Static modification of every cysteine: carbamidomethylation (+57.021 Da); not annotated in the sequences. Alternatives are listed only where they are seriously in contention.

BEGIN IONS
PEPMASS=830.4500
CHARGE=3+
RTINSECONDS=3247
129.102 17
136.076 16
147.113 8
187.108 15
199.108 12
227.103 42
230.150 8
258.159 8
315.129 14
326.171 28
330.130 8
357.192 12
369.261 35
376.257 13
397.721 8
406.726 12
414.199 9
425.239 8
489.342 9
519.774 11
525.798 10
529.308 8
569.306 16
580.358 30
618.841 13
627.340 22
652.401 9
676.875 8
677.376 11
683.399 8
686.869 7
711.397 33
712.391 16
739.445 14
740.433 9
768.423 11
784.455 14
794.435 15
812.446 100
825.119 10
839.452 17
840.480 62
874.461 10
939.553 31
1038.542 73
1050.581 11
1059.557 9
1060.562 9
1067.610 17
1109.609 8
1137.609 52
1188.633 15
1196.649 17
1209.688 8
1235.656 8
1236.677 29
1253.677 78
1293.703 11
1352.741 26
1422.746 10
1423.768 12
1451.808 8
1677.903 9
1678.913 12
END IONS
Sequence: RLVPNMTPEVVGEQVTSYLTKK
Probability correct: 0.99
Mods: none
Calculated mass: 2488.3359 Da
Precursor mass error: -3.1 ppm
Matched intensity: 86%
Organism: Homo sapiens
Observed mass: 2488.328 Da
Peak identities: y1-H2O 129.102; imm(Y) 136.076; y1 147.113; int TP 199.108; int PE 227.103; int TK 230.150; int GEQ 315.129; int PEV 326.171; b3 369.261; y3 376.257; b7-H2O(2+) 397.721; b7(2+) 406.726; int VGEQ 414.199; int PEVV 425.239; y4 489.342; b9(2+) 519.774; y9-NH3(2+) 525.798; b10(2+) 569.306; b5 580.358; b11(2+) 618.841; y11(2+) 627.340; y5 652.401; y12(2+) 676.875; y12(2+) iso1 677.376; a6 683.399; b6 711.397; y6 739.445; a7 784.455; b7-H2O 794.435; b7 812.446; y15(2+) 839.452; y7 840.480; y8 939.553; b9 1038.542; y9-NH3 1050.581; y9 1067.610; a10 1109.609; b10 1137.609; y10 1196.649; y11-H2O 1235.656; b11 1236.677; y11 1253.677; b12 1293.703; y12 1352.741; b13 1422.746; y13 1451.808; y15 1677.903; y15 iso1 1678.913

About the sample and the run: The sample under study is from Homo sapiens. For these spectra the fragmentation method was HCD.